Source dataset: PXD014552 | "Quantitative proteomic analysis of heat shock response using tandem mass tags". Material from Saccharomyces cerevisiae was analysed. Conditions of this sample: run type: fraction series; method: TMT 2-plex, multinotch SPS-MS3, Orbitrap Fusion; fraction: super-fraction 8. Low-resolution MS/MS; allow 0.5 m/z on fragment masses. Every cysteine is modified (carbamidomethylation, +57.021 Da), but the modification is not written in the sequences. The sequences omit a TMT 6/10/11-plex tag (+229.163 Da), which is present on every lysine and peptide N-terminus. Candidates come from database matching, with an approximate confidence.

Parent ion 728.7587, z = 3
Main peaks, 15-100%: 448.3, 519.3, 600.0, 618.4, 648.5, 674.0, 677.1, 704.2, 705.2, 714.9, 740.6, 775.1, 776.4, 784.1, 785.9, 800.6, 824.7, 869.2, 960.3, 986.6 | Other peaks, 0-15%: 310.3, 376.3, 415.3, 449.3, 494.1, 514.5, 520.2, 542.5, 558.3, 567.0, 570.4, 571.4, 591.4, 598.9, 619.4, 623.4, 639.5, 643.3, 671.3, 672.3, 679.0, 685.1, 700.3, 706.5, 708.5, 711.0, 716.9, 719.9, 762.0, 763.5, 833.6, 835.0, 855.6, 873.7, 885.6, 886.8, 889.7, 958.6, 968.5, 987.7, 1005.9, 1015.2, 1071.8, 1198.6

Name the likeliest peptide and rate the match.
LIQSDSIPLVLASVACIR (99%)

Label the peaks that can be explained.
448.3	y3+
449.3	y3+ iso1
519.3	y4+
520.2	y4+ iso1
542.5	y10-H2O++ or b8++
598.9	b9++
600.0	y11++
618.4	y5+
619.4	y5+ iso1
639.5	b10-H2O++
648.5	b10++
671.3	b4+
700.3	y13++
705.2	b11++
740.6	b12++
775.1	b13-H2O++
776.4	y7+
784.1	b13++
824.7	b14-H2O++
833.6	b14++
855.6	b6-H2O+
869.2	b15++
968.5	b7-H2O+
986.6	b7+
987.7	b7+ iso1
1005.9	b17++
1198.6	y11+